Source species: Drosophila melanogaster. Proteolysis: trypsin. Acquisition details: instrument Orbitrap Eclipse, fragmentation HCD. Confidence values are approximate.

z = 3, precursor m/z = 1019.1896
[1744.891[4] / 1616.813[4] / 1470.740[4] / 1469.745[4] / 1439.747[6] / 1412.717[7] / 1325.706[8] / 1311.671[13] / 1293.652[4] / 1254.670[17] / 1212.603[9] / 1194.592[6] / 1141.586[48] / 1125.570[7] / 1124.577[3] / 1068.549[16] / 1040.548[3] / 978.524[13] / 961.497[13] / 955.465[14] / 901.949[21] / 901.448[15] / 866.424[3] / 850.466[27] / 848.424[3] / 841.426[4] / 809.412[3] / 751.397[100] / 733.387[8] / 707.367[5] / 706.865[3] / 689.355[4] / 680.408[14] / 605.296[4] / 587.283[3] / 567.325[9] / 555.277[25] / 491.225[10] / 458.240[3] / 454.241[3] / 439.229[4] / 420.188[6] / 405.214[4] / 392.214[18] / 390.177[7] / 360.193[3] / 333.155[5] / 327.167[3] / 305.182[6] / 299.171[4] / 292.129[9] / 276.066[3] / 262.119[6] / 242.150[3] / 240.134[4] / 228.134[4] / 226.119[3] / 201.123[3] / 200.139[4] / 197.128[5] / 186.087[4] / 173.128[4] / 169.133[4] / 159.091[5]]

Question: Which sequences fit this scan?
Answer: KGGPGGIIC(cam)N(deam)IGSVTGFNAIYQVPVYSGTK
ID confidence: 0.99

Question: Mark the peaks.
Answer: 169.133 is VP-CO internal; 173.128 is VT-CO internal; 186.087 is NA internal; 197.128 is VP internal; 200.139 is QV-CO internal; 201.123 is VT internal; 226.119 is b3-NH3; 228.134 is QV internal; 262.119 is FN internal; 276.066 is C(cam)N(deam) internal; 292.129 is YQ internal; 299.171 is NAI internal; 305.182 is y3; 333.155 is FNA internal; 360.193 is PVY internal; 390.177 is GFNA internal; 392.214 is y4; 405.214 is IYQ internal; 420.188 is TGFN internal; 454.241 is b6; 555.277 is y5; 567.325 is b7; 605.296 is PVYSGT internal; 680.408 is b8; 706.865 is b15++; 707.367 is b15++ isotope; 733.387 is y7-H2O; 751.397 is y7; 850.466 is y8; 901.448 is b19++; 901.949 is b19++ isotope; 955.465 is b10; 961.497 is y9-NH3; 978.524 is y9; 1040.548 is a11; 1068.549 is b11; 1125.570 is b12; 1141.586 is y10; 1194.592 is b13-H2O; 1212.603 is b13; 1254.670 is y11; 1293.652 is b14-H2O; 1311.671 is b14; 1325.706 is y12; 1412.717 is b15; 1439.747 is y13; 1469.745 is b16; 1470.740 is b16 isotope; 1616.813 is b17; 1744.891 is y16

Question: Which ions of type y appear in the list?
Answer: y3, y4, y5, y7, y8, y9, y10, y11, y12, y13 and y16.